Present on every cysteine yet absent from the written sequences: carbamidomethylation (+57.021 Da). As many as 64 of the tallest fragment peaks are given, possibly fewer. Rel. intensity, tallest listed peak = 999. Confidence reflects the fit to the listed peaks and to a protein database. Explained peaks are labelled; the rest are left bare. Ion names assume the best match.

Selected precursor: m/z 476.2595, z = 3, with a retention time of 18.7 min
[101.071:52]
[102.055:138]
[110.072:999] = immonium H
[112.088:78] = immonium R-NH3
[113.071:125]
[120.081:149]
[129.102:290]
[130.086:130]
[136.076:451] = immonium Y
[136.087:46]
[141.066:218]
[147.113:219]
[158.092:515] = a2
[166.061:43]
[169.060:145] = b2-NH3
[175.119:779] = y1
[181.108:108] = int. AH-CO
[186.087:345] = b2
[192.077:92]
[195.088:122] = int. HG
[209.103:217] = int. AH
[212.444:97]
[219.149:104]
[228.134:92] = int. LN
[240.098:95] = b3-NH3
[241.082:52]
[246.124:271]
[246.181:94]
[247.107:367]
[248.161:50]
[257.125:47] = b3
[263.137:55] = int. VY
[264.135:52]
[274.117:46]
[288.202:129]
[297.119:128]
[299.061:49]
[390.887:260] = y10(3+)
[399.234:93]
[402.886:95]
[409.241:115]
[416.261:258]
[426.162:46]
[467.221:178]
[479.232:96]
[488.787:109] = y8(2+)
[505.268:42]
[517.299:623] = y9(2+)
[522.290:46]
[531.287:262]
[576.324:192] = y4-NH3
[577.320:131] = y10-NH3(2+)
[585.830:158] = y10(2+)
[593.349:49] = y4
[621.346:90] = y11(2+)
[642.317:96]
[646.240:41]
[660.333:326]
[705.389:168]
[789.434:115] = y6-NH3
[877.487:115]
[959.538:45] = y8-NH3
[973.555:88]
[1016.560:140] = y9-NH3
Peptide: NAAHGGLNVVYRR (prob. 99%)
PTMs: none
Elemental formula: C61H99N23O17
Monoisotopic mass: 1425.7589 Da
Precursor mass error: -1.6 ppm
Bond coverage: 6 of 12
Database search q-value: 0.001

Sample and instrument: The sample comes from Hyphomicrobium sp. MC8b. Experimental condition: strain: MC8b; material: cells; medium: mineral minimal medium; time: exponential phase; genome: PRJEB40967. Proteins were subjected to digestion with trypsin. Mass spectrometer: Q Exactive HF.